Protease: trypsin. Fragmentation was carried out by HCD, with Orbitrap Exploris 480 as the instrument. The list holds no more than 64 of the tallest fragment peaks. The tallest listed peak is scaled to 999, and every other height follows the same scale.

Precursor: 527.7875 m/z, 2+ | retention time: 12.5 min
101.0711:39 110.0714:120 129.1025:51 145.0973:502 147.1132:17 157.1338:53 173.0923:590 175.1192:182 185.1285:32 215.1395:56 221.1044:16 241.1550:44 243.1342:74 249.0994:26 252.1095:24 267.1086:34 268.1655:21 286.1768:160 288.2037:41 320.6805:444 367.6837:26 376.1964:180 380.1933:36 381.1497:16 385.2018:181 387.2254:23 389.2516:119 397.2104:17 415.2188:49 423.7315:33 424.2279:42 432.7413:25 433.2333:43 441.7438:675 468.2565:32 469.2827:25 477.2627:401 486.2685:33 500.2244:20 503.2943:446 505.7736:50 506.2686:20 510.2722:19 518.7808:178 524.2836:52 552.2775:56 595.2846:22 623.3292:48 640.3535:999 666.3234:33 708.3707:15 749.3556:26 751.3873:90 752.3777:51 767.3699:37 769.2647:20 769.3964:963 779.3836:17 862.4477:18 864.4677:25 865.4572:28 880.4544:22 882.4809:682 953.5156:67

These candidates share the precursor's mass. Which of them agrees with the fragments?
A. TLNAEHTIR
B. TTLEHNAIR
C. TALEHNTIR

Final answer: C, TALEHNTIR.

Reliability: 99%
Matched peaks:
m/z 110.0714: H immonium
m/z 145.0973: a2
m/z 157.1338: int AL-CO
m/z 173.0923: b2
m/z 175.1192: y1
m/z 185.1285: int AL
m/z 215.1395: int TI
m/z 243.1342: int LE
m/z 249.0994: int EH-H2O
m/z 252.1095: int HN
m/z 267.1086: int EH
m/z 268.1655: b3-H2O
m/z 286.1768: b3
m/z 288.2037: y2
m/z 320.6805: y5^2
m/z 376.1964: y6-H2O^2
m/z 380.1933: int LEH
m/z 381.1497: int EHN
m/z 385.2018: y6^2
m/z 387.2254: a4
m/z 389.2516: y3
m/z 397.2104: b4-H2O
m/z 415.2188: b4
m/z 432.7413: y7-H2O^2
m/z 433.2333: y7-NH3^2
m/z 441.7438: y7^2
m/z 468.2565: y8-H2O^2
m/z 477.2627: y8^2
m/z 486.2685: y4-NH3
m/z 503.2943: y4
m/z 518.7808: precursor-H2O^2
m/z 524.2836: a5
m/z 552.2775: b5
m/z 623.3292: y5-NH3
m/z 640.3535: y5
m/z 666.3234: b6
m/z 749.3556: b7-H2O
m/z 751.3873: y6-H2O
m/z 767.3699: b7
m/z 769.3964: y6
m/z 862.4477: b8-H2O
m/z 864.4677: y7-H2O
m/z 865.4572: y7-NH3
m/z 880.4544: b8
m/z 882.4809: y7
m/z 953.5156: y8